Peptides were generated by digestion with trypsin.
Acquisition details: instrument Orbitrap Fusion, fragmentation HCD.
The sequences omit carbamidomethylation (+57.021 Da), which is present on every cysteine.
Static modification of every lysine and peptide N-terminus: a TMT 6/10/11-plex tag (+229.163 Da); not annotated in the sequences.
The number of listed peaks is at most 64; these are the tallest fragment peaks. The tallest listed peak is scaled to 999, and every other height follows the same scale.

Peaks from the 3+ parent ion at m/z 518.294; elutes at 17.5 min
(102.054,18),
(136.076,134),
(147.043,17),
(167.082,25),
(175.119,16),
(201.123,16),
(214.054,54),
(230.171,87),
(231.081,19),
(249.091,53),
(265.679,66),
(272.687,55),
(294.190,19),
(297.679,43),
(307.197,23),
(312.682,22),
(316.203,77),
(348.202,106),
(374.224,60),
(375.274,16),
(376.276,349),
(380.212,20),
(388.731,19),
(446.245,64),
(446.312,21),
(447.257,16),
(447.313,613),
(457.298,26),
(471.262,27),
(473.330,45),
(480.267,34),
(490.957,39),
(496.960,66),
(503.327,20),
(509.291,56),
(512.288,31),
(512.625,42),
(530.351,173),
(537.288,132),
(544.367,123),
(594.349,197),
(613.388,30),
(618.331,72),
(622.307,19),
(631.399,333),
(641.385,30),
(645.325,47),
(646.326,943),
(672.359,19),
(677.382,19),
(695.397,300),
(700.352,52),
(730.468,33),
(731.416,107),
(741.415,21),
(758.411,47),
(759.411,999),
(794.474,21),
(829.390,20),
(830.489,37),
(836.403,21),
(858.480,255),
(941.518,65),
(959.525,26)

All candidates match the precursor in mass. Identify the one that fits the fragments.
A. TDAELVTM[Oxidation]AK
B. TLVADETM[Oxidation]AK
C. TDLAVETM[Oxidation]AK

A, i.e. TDAELVTM[Oxidation]AK. How many b and y ions does each candidate match? 12 for A, 8 for B and 9 for C.

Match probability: 0.99
What each peak is:
m/z 102.054: imm E
m/z 201.123: internal-VT
m/z 230.171: tag ion
m/z 231.081: internal-TM[Oxidation]-H2O
m/z 249.091: internal-TM[Oxidation]
m/z 265.679: y(3)-CH4SO++
m/z 297.679: y(3)++
m/z 316.203: y(4)-CH4SO++
m/z 348.202: y(4)++
m/z 376.276: y(1)
m/z 388.731: y(5)-H2O++
m/z 446.245: b(2)
m/z 447.313: y(2)
m/z 496.960: precursor-CH4SO+++
m/z 512.288: precursor-H2O+++
m/z 512.625: precursor-H2O+++ 13C
m/z 530.351: y(3)-CH4SO
m/z 594.349: y(3)
m/z 618.331: a(4)
m/z 631.399: y(4)-CH4SO
m/z 646.326: b(4)
m/z 677.382: y(4)-H2O
m/z 695.397: y(4)
m/z 730.468: y(5)-CH4SO
m/z 731.416: a(5)
m/z 759.411: b(5)
m/z 794.474: y(5)
m/z 830.489: a(6)
m/z 858.480: b(6)
m/z 941.518: b(7)-H2O
m/z 959.525: b(7)